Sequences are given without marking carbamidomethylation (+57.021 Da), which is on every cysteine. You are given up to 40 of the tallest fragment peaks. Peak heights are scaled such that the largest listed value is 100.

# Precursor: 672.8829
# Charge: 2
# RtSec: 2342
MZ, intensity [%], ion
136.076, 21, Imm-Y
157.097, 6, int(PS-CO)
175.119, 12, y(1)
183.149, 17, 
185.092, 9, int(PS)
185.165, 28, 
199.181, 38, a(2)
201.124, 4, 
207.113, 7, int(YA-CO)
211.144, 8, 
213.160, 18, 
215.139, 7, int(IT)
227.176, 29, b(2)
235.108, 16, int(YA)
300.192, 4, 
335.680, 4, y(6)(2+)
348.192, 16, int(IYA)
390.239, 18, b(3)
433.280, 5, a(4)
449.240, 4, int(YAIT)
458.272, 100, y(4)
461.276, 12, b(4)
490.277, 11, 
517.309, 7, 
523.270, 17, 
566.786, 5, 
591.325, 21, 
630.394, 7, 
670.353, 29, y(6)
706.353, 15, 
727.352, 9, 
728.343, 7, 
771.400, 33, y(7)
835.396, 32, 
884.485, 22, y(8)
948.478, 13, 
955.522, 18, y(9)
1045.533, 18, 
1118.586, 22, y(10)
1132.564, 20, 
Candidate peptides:
  LIYAITPDPSVR (near certain, 99%)
Modified residues: none
Precursor error: +4.7 ppm
Explained intensity: 62%
Bond coverage: 7 of 11
Probably co-isolated: VISPIEDTPAFR, 2+, precursor 672.86. Ions: 213.16: b(2); 300.19: b(3); 490.28: y(4); 591.33: y(5); 706.35: y(6); 835.40: y(7); 948.48: y(8); 1045.53: y(9); 1132.56: y(10)

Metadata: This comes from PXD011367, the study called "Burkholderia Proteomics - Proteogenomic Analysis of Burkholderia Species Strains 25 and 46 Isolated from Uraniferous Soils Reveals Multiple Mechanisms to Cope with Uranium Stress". Source species: Burkholderia sp. H5.7(2011). Sample details: strain: SRS-46; genome: SAMN08567954; material: cells; treatment: untreated (no uranium); dose: 0 µM uranium; time: 1 day; medium: 4 M medium with 0.04% yeast extract. Proteolysis was carried out with trypsin. Instrument = Q Exactive.